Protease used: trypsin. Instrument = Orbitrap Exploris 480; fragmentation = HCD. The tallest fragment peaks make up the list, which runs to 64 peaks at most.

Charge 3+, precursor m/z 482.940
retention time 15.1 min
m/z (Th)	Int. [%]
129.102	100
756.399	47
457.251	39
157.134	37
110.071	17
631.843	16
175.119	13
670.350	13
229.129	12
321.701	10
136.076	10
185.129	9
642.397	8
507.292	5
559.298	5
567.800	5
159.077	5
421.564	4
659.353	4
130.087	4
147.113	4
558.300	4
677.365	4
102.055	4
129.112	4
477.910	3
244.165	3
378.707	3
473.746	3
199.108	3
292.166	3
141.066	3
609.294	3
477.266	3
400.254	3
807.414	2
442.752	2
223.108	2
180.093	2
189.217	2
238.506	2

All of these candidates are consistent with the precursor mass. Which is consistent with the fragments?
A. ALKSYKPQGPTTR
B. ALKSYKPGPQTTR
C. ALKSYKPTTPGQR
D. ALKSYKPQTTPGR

Answer: C
Ion matches (b and y): 9 for A, 9 for B, 12 for C and 9 for D.

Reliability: 0.99
Peak assignments: 129.11 (immonium R), 136.08 (immonium Y), 157.13 (a2), 175.12 (y1), 185.13 (b2), 199.11 (int(PT)), 229.13 (y4^2), 292.17 (int(YK)), 378.71 (y7^2), 400.25 (b4), 421.56 (y11^3), 442.75 (y8^2), 457.25 (y4), 477.27 (precursor-NH3^3), 507.29 (int(KSYK)), 558.30 (y5), 567.80 (y10^2), 631.84 (y11^2), 659.35 (y6), 756.40 (y7)